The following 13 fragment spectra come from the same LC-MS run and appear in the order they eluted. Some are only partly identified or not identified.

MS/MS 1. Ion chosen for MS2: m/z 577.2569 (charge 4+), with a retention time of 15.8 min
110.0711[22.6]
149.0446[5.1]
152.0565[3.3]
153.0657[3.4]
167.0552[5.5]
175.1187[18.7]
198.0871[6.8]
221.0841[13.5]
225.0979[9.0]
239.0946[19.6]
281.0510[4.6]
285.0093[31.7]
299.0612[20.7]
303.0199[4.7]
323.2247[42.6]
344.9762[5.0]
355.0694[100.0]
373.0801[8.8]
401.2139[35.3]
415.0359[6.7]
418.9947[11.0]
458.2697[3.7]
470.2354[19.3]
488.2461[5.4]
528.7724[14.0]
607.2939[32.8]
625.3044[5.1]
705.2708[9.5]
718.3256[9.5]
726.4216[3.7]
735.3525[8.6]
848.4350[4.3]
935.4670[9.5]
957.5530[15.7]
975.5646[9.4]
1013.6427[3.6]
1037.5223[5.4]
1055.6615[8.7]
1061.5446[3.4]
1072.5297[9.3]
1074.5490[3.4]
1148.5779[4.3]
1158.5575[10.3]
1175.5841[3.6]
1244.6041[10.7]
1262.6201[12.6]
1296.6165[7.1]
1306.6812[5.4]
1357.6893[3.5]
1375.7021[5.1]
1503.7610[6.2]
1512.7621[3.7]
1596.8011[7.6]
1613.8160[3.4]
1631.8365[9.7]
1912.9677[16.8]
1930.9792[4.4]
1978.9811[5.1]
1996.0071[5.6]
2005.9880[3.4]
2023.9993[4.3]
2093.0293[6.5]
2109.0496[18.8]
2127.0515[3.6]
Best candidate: (tmtpro)-NT(ph)PSQHSHSIQHS(ph)PER [moderate] / (tmtpro)-NTPS(ph)QHSHSIQHS(ph)PER [very weak] / (tmtpro)-NTPSQHS(ph)HSIQHS(ph)PER [very weak]
Protein match: Bcl-2-associated transcription factor 1 (Bclaf1, Q8K019)
What each peak is, taking the likeliest candidate: 401.2139 -> y3 | 607.2939 -> y5-H3PO4 | 110.0711 -> H immonium | 470.2354 -> y4-H3PO4 | 175.1187 -> y1 | 1262.6201 -> b9-H3PO4 | 705.2708 -> y5 | 935.4670 -> y8-H3PO4 | 1072.5297 -> y9-H3PO4 | 735.3525 -> y6-H3PO4 | 1296.6165 -> y11-H3PO4 | 1503.7610 -> b11-H3PO4 | 1375.7021 -> b10-H3PO4 | 848.4350 -> y7-H3PO4 | 1175.5841 -> b8-H3PO4

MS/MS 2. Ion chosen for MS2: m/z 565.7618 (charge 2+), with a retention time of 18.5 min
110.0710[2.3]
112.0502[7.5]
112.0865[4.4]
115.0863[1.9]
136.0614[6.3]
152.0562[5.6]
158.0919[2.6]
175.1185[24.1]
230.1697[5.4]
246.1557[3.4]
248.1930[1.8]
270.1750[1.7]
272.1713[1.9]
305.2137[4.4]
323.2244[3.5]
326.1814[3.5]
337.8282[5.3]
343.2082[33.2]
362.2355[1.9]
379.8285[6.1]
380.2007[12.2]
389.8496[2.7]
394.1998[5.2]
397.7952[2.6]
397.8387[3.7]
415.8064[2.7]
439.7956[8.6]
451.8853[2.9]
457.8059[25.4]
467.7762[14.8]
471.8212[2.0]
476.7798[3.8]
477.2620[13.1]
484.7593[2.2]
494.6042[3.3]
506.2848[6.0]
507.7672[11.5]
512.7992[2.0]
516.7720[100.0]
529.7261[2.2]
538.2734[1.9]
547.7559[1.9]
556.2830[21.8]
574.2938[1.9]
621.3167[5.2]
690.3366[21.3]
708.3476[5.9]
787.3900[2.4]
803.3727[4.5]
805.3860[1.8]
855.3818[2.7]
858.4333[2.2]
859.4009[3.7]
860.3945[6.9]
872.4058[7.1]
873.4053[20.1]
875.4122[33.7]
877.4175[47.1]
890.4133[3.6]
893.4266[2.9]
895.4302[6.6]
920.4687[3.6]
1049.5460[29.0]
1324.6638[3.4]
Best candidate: (tmtpro)-GDSGS(ph)PAR [very strong]
Formula: C36[13C]7H73N12[15N]2O19P | Explained intensity: 41% | Backbone bonds with an ion: 6 of 7 | Protein match: 5' exonuclease Apollo (Dclre1b, Q8C7W7) | Order taken from the database: S3-G4
What each peak is: 516.7720 -> precursor-H3PO4 2+ | 343.2082 -> y3 | 175.1185 -> y1 | 556.2830 -> y6-H3PO4 | 690.3366 -> b5-H3PO4 | 477.2620 -> b2 | 621.3167 -> b4 | 112.0865 -> R-NH3 immonium | 305.2137 -> intact tag | 326.1814 -> y3-NH3 | 246.1557 -> y2 | 158.0919 -> y1-NH3 | 787.3900 -> b6-H3PO4 | 858.4333 -> b7-H3PO4 | 362.2355 -> b1

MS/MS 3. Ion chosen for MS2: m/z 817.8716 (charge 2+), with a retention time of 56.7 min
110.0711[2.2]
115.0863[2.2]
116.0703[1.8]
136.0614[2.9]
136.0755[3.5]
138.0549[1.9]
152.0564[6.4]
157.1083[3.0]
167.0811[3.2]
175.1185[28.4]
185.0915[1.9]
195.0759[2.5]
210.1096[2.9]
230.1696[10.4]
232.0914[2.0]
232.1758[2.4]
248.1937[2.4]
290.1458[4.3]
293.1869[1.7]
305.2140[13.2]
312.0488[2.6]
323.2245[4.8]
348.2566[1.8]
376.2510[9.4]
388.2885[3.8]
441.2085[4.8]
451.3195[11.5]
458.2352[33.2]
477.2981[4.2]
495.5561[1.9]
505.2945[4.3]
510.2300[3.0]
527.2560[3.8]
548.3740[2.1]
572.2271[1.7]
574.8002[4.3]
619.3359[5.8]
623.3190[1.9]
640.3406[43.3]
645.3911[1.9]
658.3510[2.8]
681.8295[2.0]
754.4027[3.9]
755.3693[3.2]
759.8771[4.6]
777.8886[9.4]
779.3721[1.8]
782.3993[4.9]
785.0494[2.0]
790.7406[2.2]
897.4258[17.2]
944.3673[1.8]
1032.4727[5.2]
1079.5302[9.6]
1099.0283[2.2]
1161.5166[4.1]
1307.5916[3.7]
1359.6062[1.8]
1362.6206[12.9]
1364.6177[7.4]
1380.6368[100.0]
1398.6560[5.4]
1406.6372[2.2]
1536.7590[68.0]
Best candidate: (tmtpro)-AENYDIS(ph)PADR [very strong]
Formula: C60[13C]7H105N16[15N]2O27P | Explained intensity: 40% | Backbone bonds with an ion: 8 of 10 | Protein match: Ubiquitin-like modifier-activating enzyme 1 (Uba1, Q02053) | Order taken from the database: I6-S7, P8-A9
What each peak is: 640.3406 -> y6-H3PO4 | 458.2352 -> y4 | 175.1185 -> y1 | 897.4258 -> b5 | 305.2140 -> intact tag | 1079.5302 -> b7-H3PO4 | 376.2510 -> b1 | 619.3359 -> b3 | 1032.4727 -> y9-H3PO4 | 782.3993 -> b4 | 441.2085 -> y4-NH3 | 290.1458 -> y2 | 505.2945 -> b2 | 477.2981 -> a2 | 1161.5166 -> y10-H3PO4 | 754.4027 -> a4 | 527.2560 -> y5-H3PO4 | 136.0755 -> Y immonium | 755.3693 -> y7-H3PO4 | 157.1083 -> y1-H2O | 348.2566 -> a1

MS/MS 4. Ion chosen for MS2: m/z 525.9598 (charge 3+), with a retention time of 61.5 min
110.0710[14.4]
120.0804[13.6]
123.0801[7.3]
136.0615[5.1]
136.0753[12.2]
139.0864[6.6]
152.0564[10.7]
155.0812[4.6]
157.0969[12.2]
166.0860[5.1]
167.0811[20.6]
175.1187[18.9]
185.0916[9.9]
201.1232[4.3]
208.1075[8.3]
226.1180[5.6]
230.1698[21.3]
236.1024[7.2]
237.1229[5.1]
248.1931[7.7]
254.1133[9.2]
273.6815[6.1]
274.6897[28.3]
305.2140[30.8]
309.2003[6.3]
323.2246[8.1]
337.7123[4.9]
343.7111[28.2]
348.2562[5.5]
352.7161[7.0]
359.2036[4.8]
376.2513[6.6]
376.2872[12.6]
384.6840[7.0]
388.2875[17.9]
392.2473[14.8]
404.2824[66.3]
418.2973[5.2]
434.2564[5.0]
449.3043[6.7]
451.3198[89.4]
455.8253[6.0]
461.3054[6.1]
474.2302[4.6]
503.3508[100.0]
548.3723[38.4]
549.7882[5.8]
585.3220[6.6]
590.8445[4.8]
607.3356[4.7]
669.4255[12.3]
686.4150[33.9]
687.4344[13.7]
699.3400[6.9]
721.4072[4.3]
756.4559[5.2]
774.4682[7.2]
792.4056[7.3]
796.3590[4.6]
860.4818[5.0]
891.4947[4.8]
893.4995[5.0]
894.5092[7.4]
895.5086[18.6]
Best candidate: (tmtpro)-VVPSSSS(ph)PK(tmtpro) [strong]
Formula: C54[13C]14H117N12[15N]4O23P | Explained intensity: 52% | Backbone bonds with an ion: 6 of 8 | Protein match: Probable JmjC domain-containing histone demethylation protein 2C (Jmjd1c, Q69ZK6) | Order taken from the database: P3-S4, S6-S7
What each peak is: 503.3508 -> b2 | 451.3198 -> y1 | 404.2824 -> b1 | 548.3723 -> y2 | 305.2140 -> intact tag | 274.6897 -> y2 2+ | 167.0811 -> internal-PS-H2O | 687.4344 -> b4 | 376.2872 -> a1 | 669.4255 -> b4-H2O | 157.0969 -> internal-PS-CO | 185.0916 -> internal-PS | 774.4682 -> b5 | 352.7161 -> y4-H3PO4 2+ | 309.2003 -> y3-H3PO4 2+ | 756.4559 -> b5-H2O

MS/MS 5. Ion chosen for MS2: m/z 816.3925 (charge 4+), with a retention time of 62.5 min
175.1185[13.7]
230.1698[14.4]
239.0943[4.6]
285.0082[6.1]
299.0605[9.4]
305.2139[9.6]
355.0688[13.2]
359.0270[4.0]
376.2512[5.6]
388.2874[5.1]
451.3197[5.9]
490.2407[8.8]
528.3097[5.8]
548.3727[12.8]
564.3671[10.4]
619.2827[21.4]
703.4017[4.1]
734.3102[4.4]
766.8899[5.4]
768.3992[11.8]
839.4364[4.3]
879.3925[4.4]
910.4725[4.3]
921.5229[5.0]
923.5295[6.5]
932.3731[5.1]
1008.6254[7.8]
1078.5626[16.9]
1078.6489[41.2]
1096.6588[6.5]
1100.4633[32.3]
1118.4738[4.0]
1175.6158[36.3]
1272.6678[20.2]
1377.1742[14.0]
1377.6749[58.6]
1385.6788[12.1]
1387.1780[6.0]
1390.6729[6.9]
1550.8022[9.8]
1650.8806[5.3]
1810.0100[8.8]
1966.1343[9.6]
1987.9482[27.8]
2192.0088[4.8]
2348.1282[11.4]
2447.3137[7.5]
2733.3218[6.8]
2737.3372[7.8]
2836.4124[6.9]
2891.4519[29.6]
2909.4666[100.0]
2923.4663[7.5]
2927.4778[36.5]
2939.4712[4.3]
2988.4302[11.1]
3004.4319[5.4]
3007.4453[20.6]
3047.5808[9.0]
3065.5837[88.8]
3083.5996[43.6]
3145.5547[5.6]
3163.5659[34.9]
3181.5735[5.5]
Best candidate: (tmtpro)-AGGSK(tmtpro)S(ph)PTEEK(tmtpro)PAS(ph)EDEWER [weak] / (tmtpro)-AGGSK(tmtpro)SPT(ph)EEK(tmtpro)PAS(ph)EDEWER [weak] / (tmtpro)-AGGS(ph)K(tmtpro)SPTEEK(tmtpro)PAS(ph)EDEWER [very weak]
What each peak is, taking the likeliest candidate: 1078.6489 -> b6-H3PO4 | 1100.4633 -> y9-H3PO4 | 619.2827 -> y4 | 175.1185 -> y1 | 305.2139 -> intact tag | 490.2407 -> y3 | 376.2512 -> b1 | 766.8899 -> y10-H3PO4 2+ | 932.3731 -> y7-H3PO4 | 734.3102 -> y5 | 703.4017 -> b9-H3PO4 2+

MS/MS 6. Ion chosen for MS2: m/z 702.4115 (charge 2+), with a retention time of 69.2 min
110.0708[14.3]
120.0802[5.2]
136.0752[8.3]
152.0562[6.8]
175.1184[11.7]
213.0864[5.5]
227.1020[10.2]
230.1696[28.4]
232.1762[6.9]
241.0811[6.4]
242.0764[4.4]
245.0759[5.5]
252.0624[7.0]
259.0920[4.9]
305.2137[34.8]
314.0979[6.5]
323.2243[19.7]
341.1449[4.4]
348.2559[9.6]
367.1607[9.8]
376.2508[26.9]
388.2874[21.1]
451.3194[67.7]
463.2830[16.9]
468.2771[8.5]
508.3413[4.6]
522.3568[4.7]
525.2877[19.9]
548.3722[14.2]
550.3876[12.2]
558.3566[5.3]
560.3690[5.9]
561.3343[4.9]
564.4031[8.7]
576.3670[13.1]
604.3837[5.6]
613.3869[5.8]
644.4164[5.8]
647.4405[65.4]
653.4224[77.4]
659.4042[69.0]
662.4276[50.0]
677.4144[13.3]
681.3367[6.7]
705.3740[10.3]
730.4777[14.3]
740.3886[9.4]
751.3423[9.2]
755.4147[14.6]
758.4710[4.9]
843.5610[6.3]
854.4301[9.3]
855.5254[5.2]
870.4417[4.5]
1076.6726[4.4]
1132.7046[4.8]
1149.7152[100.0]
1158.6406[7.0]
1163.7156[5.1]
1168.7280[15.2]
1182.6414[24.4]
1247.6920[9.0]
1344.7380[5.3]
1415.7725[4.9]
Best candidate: (tmtpro)-ASLT(ph)PVK(tmtpro) [very strong]
Formula: C48[13C]14H109N10[15N]4O19P | Explained intensity: 44% | Backbone bonds with an ion: 6 of 6 | Order taken from the database: none
What each peak is: 653.4224 -> precursor-H3PO4 2+ | 659.4042 -> b4-H3PO4 | 451.3194 -> y1 | 647.4405 -> y3 | 305.2137 -> intact tag | 376.2508 -> b1 | 463.2830 -> b2 | 730.4777 -> y4-H3PO4 | 548.3722 -> a3 | 576.3670 -> b3 | 550.3876 -> y2 | 348.2559 -> a1 | 854.4301 -> b5 | 843.5610 -> y5-H3PO4 | 558.3566 -> b3-H2O | 855.5254 -> b6-H3PO4

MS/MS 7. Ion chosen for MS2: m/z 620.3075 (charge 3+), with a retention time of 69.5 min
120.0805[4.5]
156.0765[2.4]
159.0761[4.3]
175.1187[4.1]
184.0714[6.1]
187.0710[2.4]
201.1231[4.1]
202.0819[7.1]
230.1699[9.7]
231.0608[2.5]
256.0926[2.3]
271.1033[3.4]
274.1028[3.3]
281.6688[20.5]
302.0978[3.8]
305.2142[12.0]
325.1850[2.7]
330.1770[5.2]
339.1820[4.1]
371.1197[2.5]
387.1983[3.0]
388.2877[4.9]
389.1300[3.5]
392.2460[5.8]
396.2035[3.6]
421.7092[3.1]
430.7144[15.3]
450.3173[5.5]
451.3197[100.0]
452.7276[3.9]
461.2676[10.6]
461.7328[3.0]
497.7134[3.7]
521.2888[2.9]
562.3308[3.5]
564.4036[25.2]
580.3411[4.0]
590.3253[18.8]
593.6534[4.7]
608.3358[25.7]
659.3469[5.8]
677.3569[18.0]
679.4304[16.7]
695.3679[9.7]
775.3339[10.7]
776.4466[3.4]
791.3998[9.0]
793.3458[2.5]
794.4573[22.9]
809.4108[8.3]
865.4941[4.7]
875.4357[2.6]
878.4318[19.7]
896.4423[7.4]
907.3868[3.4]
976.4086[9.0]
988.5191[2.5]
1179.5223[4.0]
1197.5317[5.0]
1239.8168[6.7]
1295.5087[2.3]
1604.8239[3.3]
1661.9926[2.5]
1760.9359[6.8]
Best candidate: (tmtpro)-SS(ph)FSNSADDIK(tmtpro) [very strong]
Formula: C64[13C]14H126N15[15N]4O30P | Explained intensity: 60% | Backbone bonds with an ion: 8 of 10 | Protein match: Chromobox protein homolog 5 (Cbx5, Q61686) | Order taken from the database: S2-S4
What each peak is: 451.3197 -> y1 | 608.3358 -> b3-H3PO4 | 564.4036 -> y2 | 794.4573 -> y4 | 679.4304 -> y3 | 305.2142 -> intact tag | 775.3339 -> b4-H2O | 461.2676 -> b2-H3PO4 | 695.3679 -> b4-H3PO4 | 976.4086 -> b6-H2O | 809.4108 -> b5-H3PO4 | 896.4423 -> b6-H3PO4 | 202.0819 -> internal-SN | 184.0714 -> internal-SN-H2O | 392.2460 -> b1 | 1197.5317 -> b9-H3PO4 | 865.4941 -> y5 | 120.0805 -> F immonium | 159.0761 -> internal-SA | 302.0978 -> internal-ADD | 389.1300 -> internal-SADD | 776.4466 -> y4-H2O | 907.3868 -> b5 | 274.1028 -> internal-SAD | 231.0608 -> internal-DD | 793.3458 -> b4 | 187.0710 -> internal-AD | 256.0926 -> internal-SAD-H2O | 1295.5087 -> b9

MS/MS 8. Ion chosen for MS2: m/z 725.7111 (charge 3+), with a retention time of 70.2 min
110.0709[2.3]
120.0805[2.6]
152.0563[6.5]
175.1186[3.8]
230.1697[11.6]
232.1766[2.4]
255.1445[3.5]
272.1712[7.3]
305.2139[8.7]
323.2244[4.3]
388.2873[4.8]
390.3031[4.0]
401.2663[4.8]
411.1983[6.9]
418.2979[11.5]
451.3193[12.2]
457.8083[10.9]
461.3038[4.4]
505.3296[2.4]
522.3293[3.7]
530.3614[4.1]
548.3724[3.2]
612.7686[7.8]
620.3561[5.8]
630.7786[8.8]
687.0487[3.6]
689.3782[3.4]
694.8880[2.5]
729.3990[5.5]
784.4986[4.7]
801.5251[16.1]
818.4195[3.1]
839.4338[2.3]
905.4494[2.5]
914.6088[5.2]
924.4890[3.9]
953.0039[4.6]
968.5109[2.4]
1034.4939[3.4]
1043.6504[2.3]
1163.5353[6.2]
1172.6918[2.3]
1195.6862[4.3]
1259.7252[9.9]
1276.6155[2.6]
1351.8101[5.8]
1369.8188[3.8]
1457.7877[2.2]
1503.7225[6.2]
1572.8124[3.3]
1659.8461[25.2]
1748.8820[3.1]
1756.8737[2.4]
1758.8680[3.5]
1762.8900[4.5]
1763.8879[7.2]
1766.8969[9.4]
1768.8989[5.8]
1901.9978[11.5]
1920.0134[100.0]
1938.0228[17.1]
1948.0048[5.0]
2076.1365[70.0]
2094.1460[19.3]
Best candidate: (tmtpro)-ISDS(ph)ESEELPK(tmtpro)PR [very strong]
Formula: C78[13C]14H154N19[15N]4O34P | Explained intensity: 31% | Backbone bonds with an ion: 11 of 12 | Protein match: Protein IWS1 homolog (Iws1, Q8C1D8) | Order taken from the database: P10-K11
What each peak is: 1659.8461 -> y12-H3PO4 | 801.5251 -> y4 | 418.2979 -> b1 | 457.8083 -> y5 2+ | 1259.7252 -> y8 | 305.2139 -> intact tag | 272.1712 -> y2 | 1163.5353 -> b8-H3PO4 | 620.3561 -> b3 | 729.3990 -> y10-H3PO4 2+ | 914.6088 -> y5 | 401.2663 -> y4 2+ | 784.4986 -> y4-NH3 | 390.3031 -> a1 | 175.1186 -> y1 | 522.3293 -> y6 2+ | 255.1445 -> y2-NH3 | 689.3782 -> b4-H3PO4 | 1034.4939 -> b7-H3PO4 | 1572.8124 -> y11-H3PO4 | 818.4195 -> b5-H3PO4 | 1276.6155 -> b9-H3PO4 | 694.8880 -> y9 2+ | 905.4494 -> b6-H3PO4 | 505.3296 -> b2 | 1172.6918 -> y7 | 1043.6504 -> y6 | 1457.7877 -> y10-H3PO4

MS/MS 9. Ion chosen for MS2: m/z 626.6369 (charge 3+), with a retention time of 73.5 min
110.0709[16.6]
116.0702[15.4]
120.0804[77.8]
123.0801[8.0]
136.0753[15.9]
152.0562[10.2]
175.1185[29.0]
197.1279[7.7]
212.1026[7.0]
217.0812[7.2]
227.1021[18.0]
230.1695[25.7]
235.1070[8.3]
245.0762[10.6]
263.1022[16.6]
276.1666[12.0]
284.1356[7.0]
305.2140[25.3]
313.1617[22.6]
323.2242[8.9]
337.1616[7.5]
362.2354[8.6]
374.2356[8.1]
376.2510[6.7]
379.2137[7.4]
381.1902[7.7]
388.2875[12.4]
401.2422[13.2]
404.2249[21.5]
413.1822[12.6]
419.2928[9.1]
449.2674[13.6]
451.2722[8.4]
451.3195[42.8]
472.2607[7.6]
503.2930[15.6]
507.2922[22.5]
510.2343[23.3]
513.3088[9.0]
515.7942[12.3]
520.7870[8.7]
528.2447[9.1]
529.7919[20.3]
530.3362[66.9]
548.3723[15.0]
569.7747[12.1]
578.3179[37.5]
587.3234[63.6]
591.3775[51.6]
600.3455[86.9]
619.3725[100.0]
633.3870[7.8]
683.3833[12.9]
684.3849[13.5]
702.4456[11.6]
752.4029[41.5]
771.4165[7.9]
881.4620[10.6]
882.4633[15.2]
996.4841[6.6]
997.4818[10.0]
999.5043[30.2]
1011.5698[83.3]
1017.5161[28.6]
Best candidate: (tmtpro)-GSGIFDEST(ph)PVQTR [strong] / (tmtpro)-GSGIFDES(ph)TPVQTR [very weak]
Formula: C71[13C]7H126N19[15N]2O30P | Explained intensity: 34% | Backbone bonds with an ion: 9 of 13 | Protein match: Jupiter microtubule associated homolog 2 (Jpt2, Q6PGH2) | Order taken from the database: G3-I4, F5-D6, E7-T9
What each peak is, taking the likeliest candidate: 619.3725 -> b4 | 600.3455 -> y5 | 120.0804 -> F immonium | 591.3775 -> a4 | 175.1185 -> y1 | 305.2140 -> intact tag | 404.2249 -> y3 | 503.2930 -> y4 | 449.2674 -> b2 | 683.3833 -> y6-H3PO4 | 276.1666 -> y2 | 881.4620 -> b6 | 362.2354 -> b1

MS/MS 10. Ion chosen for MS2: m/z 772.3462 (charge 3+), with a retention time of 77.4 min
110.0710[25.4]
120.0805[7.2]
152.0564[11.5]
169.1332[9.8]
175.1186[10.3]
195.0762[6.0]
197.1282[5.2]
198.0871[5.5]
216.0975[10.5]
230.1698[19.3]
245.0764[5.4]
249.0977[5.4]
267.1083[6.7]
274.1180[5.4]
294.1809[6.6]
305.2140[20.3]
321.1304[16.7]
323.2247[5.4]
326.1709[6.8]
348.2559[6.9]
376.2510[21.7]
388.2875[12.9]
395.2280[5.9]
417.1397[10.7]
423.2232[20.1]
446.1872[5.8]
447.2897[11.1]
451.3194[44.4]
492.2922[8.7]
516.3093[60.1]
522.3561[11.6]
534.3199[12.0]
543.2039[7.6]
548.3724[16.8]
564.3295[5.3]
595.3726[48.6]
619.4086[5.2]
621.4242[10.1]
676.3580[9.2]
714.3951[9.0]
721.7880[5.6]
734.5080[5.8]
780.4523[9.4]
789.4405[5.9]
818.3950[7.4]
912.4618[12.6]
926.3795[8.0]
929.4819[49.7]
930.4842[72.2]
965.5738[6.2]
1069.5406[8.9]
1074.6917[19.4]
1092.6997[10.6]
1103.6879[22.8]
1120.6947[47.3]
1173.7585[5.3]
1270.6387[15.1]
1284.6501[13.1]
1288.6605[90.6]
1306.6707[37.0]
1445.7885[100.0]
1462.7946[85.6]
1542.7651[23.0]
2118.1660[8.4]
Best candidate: (ac)-STNTDLS(ph)LSSYDEGQGSK(tmtpro) [very weak] / (ac)-STNTDLSLSS(ph)YDEGQGSK(tmtpro) [very weak] / (ac)-STNTDLSLS(ph)SYDEGQGSK(tmtpro) [very weak] / (ac)-STNTDLSLSSY(ph)DEGQGSK(tmtpro) [very weak]
What each peak is, taking the likeliest candidate: 595.3726 -> y3 | 451.3194 -> y1 | 305.2140 -> intact tag | 780.4523 -> y5 | 543.2039 -> b5-H2O | 446.1872 -> b4

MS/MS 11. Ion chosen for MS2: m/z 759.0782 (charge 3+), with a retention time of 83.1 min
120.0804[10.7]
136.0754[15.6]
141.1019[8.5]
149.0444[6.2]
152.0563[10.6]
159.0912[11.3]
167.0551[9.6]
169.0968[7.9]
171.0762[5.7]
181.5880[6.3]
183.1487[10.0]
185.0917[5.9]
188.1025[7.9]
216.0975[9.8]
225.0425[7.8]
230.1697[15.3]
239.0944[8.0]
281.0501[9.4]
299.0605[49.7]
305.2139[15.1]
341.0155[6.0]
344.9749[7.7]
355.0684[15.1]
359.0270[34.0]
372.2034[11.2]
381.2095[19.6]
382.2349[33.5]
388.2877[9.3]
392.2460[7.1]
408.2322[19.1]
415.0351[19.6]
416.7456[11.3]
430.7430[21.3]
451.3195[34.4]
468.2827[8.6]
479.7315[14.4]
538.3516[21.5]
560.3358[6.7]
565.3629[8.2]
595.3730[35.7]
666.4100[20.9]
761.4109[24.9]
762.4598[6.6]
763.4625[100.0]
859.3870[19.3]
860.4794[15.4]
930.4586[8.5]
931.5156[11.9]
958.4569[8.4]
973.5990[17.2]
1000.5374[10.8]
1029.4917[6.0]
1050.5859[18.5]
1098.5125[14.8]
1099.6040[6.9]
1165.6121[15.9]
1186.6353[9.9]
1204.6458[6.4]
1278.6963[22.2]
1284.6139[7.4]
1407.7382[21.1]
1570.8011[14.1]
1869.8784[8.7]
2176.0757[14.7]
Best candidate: (tmtpro)-SVS(ph)SNVASVSPIPAGSK(tmtpro) [moderate] / (tmtpro)-SVSS(ph)NVASVSPIPAGSK(tmtpro) [very weak]
Protein match: Cytoplasmic dynein 1 light intermediate chain 1 (Dync1li1, Q8R1Q8)
What each peak is, taking the likeliest candidate: 763.4625 -> y5 | 595.3730 -> y3 | 451.3195 -> y1 | 382.2349 -> y5 2+ | 761.4109 -> b5-H3PO4 | 538.3516 -> y2 | 666.4100 -> y4 | 859.3870 -> b5 | 973.5990 -> y7 | 860.4794 -> b6-H3PO4 | 305.2139 -> intact tag | 1098.5125 -> b8-H2O | 931.5156 -> b7-H3PO4 | 216.0975 -> internal-AGS | 930.4586 -> a6 | 958.4569 -> b6 | 1284.6139 -> b10-H2O | 392.2460 -> b1 | 560.3358 -> b3-H3PO4 | 1204.6458 -> b10-H3PO4 | 1029.4917 -> b7

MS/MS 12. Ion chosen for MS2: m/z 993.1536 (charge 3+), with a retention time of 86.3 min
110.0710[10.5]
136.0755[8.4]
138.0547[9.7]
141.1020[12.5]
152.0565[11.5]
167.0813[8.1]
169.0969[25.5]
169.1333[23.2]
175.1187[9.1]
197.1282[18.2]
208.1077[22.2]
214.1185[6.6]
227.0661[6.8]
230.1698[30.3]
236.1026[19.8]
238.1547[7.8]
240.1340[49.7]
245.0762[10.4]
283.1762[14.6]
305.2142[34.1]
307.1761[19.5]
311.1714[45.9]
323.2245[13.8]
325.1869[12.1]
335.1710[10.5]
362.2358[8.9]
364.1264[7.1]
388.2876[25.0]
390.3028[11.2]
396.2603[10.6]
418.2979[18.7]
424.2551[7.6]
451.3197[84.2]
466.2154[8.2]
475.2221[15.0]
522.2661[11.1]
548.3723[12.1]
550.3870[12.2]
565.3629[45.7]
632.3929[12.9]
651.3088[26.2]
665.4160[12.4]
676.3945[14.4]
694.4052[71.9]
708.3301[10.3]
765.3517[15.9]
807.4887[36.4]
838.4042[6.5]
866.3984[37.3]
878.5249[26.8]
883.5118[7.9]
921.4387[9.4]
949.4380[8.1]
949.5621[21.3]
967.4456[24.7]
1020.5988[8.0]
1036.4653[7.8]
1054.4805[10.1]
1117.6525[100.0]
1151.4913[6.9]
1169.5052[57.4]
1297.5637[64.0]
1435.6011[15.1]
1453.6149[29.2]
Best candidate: (tmtpro)-GC(cam)EGGTTSDQSS(ph)PVLPAAAIENK(tmtpro) [strong] / (tmtpro)-GC(cam)EGGTTSDQS(ph)SPVLPAAAIENK(tmtpro) [very weak]
Formula: C109[13C]14H204N29[15N]4O47PS | Explained intensity: 71% | Backbone bonds with an ion: 18 of 22 | Protein match: A-kinase anchor protein 13 (Akap13, E9Q394) | Order taken from the database: S11-L15
What each peak is, taking the likeliest candidate: 1117.6525 -> y8 | 451.3197 -> y1 | 694.4052 -> y3 | 1297.5637 -> b10 | 1169.5052 -> b9 | 240.1340 -> internal-PAA | 311.1714 -> internal-PAAA | 565.3629 -> y2 | 866.3984 -> b6 | 807.4887 -> y4 | 305.2142 -> intact tag | 1453.6149 -> b12-H3PO4 | 878.5249 -> y5 | 651.3088 -> b3 | 169.0969 -> internal-PA | 967.4456 -> b7 | 169.1333 -> internal-PV-CO | 949.5621 -> y6 | 197.1282 -> internal-PV | 765.3517 -> b5 | 676.3945 -> y3-H2O | 141.1020 -> internal-PA-CO | 522.2661 -> b2 | 708.3301 -> b4 | 1054.4805 -> b8 | 362.2358 -> b1 | 949.4380 -> b7-H2O | 1020.5988 -> y7 | 1036.4653 -> b8-H2O | 424.2551 -> internal-PAAAI | 364.1264 -> internal-S(ph)PV | 1151.4913 -> b9-H2O | 214.1185 -> internal-AAA | 838.4042 -> a6

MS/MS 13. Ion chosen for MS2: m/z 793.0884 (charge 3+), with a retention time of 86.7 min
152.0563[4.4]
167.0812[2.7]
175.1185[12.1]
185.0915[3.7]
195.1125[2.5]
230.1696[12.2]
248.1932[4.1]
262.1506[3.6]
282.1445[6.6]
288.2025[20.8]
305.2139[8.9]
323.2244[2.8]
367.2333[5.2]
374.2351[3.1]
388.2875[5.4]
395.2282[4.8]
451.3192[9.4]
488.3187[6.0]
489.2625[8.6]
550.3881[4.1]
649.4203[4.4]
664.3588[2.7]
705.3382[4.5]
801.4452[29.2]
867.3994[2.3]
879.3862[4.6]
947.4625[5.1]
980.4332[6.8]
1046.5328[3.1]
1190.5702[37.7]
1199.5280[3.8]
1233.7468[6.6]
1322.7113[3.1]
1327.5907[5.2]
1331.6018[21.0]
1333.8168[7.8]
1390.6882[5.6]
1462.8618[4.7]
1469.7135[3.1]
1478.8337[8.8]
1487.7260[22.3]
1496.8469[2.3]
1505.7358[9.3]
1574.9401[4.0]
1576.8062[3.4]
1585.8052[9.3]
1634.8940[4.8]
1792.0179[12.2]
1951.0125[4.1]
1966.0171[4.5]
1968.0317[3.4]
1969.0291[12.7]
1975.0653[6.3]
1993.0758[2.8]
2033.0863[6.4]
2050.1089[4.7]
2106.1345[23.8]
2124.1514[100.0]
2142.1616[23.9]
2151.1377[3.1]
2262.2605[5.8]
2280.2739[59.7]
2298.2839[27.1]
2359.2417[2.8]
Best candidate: (tmtpro)-S(ph)DSELEVK(tmtpro)PSESLLR [strong] / (tmtpro)-SDS(ph)ELEVK(tmtpro)PSESLLR [very weak]
Formula: C87[13C]14H172N21[15N]4O37P | Explained intensity: 18% | Backbone bonds with an ion: 6 of 14 | Protein match: Phosphatidate phosphatase LPIN2 (Lpin2, Q99PI5) | Order taken from the database: S1-E4, L5-V7, P9-E11, S12-L13
What each peak is, taking the likeliest candidate: 801.4452 -> y7 | 288.2025 -> y2 | 175.1185 -> y1 | 305.2139 -> intact tag | 1478.8337 -> b8-H3PO4 | 489.2625 -> b2-H3PO4 | 1233.7468 -> y8 | 488.3187 -> y4 | 947.4625 -> b6-H3PO4 | 705.3382 -> b4-H3PO4 | 1574.9401 -> y11 | 1576.8062 -> b8 | 1046.5328 -> b7-H3PO4

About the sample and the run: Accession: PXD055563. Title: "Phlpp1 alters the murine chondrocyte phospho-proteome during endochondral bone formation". Species of origin: Mus musculus. The digesting enzyme was trypsin. Data were collected on Orbitrap Fusion Lumos.